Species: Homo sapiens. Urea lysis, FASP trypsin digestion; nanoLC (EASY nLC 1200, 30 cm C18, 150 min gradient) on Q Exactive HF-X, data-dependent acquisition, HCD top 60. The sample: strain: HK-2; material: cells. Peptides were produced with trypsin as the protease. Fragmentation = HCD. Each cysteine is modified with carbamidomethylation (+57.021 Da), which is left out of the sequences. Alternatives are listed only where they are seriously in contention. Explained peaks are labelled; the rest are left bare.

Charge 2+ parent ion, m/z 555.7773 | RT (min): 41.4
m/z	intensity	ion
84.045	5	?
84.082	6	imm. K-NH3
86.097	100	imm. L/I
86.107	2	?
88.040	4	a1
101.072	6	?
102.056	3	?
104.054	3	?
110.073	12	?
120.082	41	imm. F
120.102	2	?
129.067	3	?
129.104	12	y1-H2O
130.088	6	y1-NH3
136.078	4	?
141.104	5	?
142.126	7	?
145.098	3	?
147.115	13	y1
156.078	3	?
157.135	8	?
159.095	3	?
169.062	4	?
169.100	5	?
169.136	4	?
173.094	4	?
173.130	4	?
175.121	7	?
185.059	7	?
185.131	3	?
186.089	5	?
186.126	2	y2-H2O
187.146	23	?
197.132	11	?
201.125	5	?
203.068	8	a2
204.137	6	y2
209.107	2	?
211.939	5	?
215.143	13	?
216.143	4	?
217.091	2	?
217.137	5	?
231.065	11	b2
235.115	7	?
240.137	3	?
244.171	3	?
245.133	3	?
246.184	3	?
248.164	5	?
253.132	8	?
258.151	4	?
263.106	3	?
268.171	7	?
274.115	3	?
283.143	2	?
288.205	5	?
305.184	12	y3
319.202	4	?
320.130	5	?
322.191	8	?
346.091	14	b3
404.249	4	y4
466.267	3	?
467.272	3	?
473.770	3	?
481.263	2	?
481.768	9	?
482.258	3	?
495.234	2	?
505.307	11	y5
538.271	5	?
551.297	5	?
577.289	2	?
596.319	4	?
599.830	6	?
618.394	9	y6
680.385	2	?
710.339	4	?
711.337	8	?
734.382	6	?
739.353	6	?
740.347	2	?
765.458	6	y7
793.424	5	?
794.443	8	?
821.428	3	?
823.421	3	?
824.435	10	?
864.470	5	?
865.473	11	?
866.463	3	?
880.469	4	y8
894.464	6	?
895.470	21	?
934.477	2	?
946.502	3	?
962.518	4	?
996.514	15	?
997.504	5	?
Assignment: DDDFLTVTGK
Match confidence: confident, 99%
Alternative assignments: none
Molecular formula: C48H75N11O19
Matched intensity: 38%
Bonds covered: 8 of 9
Protein: DNA replication licensing factor MCM4 (MCM4, P33991)
Location: 849-858
Taxon: Homo sapiens
Observed mass: 1109.540 Da
Termini: one end was not made by the enzyme
Order not fixed by the main ion series: none